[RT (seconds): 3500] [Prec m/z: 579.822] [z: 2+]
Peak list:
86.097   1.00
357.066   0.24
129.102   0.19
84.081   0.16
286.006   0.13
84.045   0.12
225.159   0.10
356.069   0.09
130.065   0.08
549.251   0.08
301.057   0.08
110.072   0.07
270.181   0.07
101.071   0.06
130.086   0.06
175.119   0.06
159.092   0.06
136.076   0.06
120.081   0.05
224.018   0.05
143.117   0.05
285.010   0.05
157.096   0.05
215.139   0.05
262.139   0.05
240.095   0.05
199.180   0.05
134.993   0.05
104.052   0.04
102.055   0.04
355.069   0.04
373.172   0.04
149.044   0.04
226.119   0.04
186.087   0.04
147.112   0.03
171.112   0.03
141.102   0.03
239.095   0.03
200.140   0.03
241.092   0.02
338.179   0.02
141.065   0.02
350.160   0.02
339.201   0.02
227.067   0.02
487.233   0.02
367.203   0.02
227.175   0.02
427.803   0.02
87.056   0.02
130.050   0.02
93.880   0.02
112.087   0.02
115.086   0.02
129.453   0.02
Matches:
#1 VGLLNIGTEDK, probability 98%
Mods: none
Elemental formula: C50H87N13O18
Matched intensity: 48%
Bond coverage: 5 of 10
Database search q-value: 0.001
Protein match: Phosphate acyltransferase (plsX, A0A0B6AN80)
Location: 172-182
Organism: Priestia megaterium
Order not shown by the fragments: V1-G2, L4-I6, G7-E9
Fragment ions: 147.112 is y1 | 262.139 is y2 | 549.251 is y5 | 157.096 is b2 | 270.181 is b3 | 130.086 is y1-NH3 | 373.172 is y3-H2O | 129.102 is a2 | 84.045 is imm. E-H2O | 84.081 is imm. K-NH3 | 86.097 is imm. L/I | 87.056 is imm. N | 102.055 is imm. E

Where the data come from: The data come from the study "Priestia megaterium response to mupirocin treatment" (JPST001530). Taxonomy: Priestia megaterium NBRC 15308 = ATCC 14581. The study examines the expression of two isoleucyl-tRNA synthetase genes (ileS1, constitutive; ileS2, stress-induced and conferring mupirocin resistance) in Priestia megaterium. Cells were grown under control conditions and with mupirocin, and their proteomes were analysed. Sample conditions: strain: NBRC 15308 (ATCC 14581). The protein sample was treated with trypsin for digestion. Spectra from Q Exactive.